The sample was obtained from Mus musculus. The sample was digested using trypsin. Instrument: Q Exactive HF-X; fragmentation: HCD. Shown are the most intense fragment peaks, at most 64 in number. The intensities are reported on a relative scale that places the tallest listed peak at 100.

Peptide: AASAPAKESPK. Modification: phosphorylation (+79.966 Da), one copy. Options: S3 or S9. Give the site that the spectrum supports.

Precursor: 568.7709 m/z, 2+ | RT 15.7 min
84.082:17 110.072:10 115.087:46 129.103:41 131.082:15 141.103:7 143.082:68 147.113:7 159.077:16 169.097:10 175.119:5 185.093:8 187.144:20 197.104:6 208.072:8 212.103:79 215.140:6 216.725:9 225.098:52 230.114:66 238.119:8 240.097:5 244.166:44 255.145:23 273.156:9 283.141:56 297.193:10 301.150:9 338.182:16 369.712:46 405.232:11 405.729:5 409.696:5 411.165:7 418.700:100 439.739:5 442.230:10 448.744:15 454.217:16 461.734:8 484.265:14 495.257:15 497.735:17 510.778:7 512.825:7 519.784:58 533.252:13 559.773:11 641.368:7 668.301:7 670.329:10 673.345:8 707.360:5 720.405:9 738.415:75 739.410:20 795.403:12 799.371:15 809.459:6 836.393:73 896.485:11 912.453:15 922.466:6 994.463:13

Take b3 at 230.114, y7^2 at 418.700 and y7 at 836.393: this evidence fits S9 and not S3. The modification is on S9: AASAPAKES(ph)PK.

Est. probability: 0.99
Assigned peaks: 147.113 = y1 | 244.166 = y2 | 411.165 = y3 | 668.301 = y5 | 836.393 = y7 | 418.700 = y7^2 | 454.217 = y8^2 | 994.463 = y9 | 497.735 = y9^2 | 533.252 = y10^2 | 143.082 = b2 | 230.114 = b3 | 301.150 = b4 | 129.103 = y1-H2O | 442.230 = y4-H3PO4 | 641.368 = y6-H3PO4 | 738.415 = y7-H3PO4 | 369.712 = y7-H3PO4^2 | 409.696 = y7-H2O^2 | 809.459 = y8-H3PO4 | 405.232 = y8-H3PO4^2 | 896.485 = y9-H3PO4 | 448.744 = y9-H3PO4^2 | 484.265 = y10-H3PO4^2 | 212.103 = b3-H2O | 283.141 = b4-H2O | 795.403 = b9-H3PO4 | 115.087 = a2 | 273.156 = a4 | 519.784 = p-H3PO4^2 | 131.082 = internal AS-CO | 141.103 = internal AP-CO | 159.077 = internal AS | 169.097 = internal AP | 297.193 = internal PAK | 84.082 = Imm-K-NH3